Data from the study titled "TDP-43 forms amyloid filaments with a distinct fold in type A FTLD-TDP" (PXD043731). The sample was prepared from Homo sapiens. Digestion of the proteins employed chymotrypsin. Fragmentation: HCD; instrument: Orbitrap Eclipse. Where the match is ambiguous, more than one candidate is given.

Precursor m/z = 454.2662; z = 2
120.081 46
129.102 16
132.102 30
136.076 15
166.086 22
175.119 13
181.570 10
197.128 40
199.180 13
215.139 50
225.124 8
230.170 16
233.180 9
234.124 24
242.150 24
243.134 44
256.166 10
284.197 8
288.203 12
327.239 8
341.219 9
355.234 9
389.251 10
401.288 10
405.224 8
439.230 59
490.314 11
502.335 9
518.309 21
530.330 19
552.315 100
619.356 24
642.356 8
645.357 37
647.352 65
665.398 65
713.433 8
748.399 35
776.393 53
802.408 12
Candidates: {"ELIYTIR": "medium", "ELILYTR": "very low"}
Fragment ions, assuming the first:
552.315: y4
665.398: y5
215.139: a2
243.134: b2
136.076: imm. Y
175.119: y1
288.203: y2
389.251: y3
225.124: b2-H2O